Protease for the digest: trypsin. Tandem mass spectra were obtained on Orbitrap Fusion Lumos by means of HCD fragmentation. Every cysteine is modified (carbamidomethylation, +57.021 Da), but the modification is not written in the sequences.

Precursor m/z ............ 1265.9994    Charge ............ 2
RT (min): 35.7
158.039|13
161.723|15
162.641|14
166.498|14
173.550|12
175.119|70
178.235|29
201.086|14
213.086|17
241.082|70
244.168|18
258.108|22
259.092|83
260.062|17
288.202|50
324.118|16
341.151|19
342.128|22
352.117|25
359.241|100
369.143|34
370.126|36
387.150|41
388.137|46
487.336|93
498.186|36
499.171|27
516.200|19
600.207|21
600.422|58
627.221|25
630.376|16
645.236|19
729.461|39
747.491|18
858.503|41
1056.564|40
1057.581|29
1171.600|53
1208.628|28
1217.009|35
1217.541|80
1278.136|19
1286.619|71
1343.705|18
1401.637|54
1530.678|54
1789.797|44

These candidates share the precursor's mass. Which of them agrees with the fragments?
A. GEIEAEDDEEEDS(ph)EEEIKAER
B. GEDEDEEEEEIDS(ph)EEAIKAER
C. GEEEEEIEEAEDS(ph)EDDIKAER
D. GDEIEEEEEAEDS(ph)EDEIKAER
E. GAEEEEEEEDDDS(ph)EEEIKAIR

Best fit: E
Count the b and y ions that match: 1 for A, 1 for B, 1 for C, 1 for D and 11 for E.

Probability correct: 0.99
Peaks accounted for: 175.12 -> y1, 201.09 -> int(AE), 241.08 -> int(EE-18), 258.11 -> b3, 259.09 -> int(EE), 288.20 -> y2, 359.24 -> y3, 369.14 -> b4-18, 370.13 -> int(EEE-18), 387.15 -> b4, 388.14 -> int(EEE), 487.34 -> y4, 498.19 -> b5-18, 516.20 -> b5, 600.42 -> y5, 627.22 -> b6-18, 645.24 -> b6, 729.46 -> y6, 858.50 -> y7, 1056.56 -> y9-98, 1171.60 -> y10-98, 1217.01 -> precursor-98(2+), 1286.62 -> y11-98, 1401.64 -> y12-98, 1530.68 -> y13-98